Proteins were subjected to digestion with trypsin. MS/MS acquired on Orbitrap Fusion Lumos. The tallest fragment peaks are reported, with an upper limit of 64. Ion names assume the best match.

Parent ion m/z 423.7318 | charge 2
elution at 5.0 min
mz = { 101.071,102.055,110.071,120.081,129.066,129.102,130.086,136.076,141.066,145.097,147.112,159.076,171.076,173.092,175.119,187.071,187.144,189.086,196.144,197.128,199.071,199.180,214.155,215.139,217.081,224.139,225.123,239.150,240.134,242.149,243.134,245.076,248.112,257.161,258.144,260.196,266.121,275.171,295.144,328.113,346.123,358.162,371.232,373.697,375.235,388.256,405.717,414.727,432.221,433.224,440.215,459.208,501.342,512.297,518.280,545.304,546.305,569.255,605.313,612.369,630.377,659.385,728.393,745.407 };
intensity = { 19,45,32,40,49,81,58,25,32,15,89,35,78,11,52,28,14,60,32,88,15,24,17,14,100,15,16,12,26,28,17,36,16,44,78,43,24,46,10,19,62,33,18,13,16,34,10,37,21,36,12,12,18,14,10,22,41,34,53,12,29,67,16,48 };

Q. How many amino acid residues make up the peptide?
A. Residue count: 7.

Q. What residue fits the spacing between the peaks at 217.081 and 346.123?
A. A gap of 129.042 fits glutamate (E), residue mass 129.043.

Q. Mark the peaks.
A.
147.112  y1
275.171  y2
388.256  y3
501.342  y4
630.377  y5
745.407  y6
217.081  b2
346.123  b3
459.208  b4
129.102  y1-18
130.086  y1-17
257.161  y2-18
258.144  y2-17
371.232  y3-17
612.369  y5-18
199.071  b2-18
328.113  b3-18
189.086  a2
414.727  precursor-18^2
358.162  int DEL
101.071  imm(Q)
102.055  imm(E)

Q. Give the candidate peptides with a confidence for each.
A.
1) TDELIQK - near certain, 99%

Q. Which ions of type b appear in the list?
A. b2, b3 and b4.

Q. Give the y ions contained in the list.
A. y1, y2, y3, y4, y5 and y6.